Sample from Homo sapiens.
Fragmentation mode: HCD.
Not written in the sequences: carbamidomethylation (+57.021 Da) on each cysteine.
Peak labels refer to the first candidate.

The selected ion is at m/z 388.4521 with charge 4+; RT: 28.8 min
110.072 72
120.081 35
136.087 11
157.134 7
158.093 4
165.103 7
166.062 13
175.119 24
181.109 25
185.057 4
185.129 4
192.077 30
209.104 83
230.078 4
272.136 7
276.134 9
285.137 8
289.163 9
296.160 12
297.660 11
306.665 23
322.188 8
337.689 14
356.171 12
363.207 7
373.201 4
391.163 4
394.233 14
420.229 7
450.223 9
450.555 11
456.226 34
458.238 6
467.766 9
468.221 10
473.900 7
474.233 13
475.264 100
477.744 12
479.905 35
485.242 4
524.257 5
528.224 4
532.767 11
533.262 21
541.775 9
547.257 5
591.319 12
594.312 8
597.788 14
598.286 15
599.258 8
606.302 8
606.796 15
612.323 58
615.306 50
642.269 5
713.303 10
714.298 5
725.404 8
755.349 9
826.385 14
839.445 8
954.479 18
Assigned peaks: 110.072: imm. H, 120.081: imm. F, 157.134: a2, 158.093: y1-NH3, 175.119: y1, 181.109: int(AH-CO), 185.129: b2, 209.104: int(AH), 230.078: int(DN), 272.136: y2-NH3, 276.134: int(FQ), 285.137: int(HF), 289.163: y2, 297.660: y5-H2O++, 306.665: y5++, 322.188: b3, 356.171: int(AHF), 363.207: y6++, 391.163: int(FQD), 420.229: y7++, 456.226: y11+++, 458.238: y4-NH3, 475.264: y4, 477.744: y8++, 479.905: y12+++, 528.224: int(HFQD), 532.767: y9-H2O++, 533.262: y9-NH3++, 541.775: y9++, 594.312: y5-H2O, 606.302: y10-H2O++, 606.796: y10-NH3++, 612.323: y5, 615.306: y10++, 725.404: y6, 826.385: b7, 839.445: y7, 954.479: y8
Best candidate: IAHFQDNLHSVNR
How sure: high
PTMs: none; Molecular formula: C67H103N23O20; Theoretical neutral mass: 1549.7750 Da; Precursor error: +2.8 ppm; Intensity explained: 75%; Taxon: Homo sapiens; Precursor neutral mass: 1549.779 Da; Residues whose order the peaks leave open: S10-V11